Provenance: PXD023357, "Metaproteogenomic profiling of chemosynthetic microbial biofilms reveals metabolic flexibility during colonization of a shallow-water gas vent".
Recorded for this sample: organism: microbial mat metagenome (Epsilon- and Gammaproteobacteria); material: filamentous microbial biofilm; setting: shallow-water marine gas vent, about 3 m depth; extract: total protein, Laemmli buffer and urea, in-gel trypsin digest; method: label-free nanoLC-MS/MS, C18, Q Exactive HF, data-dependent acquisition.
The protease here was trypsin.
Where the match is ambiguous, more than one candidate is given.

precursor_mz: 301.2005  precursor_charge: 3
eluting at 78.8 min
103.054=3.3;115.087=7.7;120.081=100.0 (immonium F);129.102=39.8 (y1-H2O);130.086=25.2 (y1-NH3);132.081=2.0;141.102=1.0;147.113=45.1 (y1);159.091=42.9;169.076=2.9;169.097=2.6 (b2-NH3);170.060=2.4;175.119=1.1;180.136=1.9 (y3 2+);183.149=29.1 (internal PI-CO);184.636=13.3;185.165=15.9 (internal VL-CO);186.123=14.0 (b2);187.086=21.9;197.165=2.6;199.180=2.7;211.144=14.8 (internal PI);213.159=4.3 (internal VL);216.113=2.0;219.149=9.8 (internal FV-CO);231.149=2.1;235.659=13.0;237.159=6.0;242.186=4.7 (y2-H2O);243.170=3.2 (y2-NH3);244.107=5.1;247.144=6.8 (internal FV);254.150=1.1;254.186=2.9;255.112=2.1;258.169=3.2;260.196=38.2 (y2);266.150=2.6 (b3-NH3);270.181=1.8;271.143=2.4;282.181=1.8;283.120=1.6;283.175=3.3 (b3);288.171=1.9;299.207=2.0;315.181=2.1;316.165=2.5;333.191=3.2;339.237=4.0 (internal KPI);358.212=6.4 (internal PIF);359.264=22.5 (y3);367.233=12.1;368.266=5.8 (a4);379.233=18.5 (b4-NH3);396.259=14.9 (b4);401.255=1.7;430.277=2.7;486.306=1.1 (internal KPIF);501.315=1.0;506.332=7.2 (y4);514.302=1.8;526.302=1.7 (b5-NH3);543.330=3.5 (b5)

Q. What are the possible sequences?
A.
1. GKPIFVLK, probability 0.98

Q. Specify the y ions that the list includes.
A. y1, y2, y3 and y4.

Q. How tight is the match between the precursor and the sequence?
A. Theoretical m/z = 301.2005, thus error = 0.0 ppm.

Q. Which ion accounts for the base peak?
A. The ion at m/z 120.081 is immonium F, corresponding to the immonium ion of phenylalanine.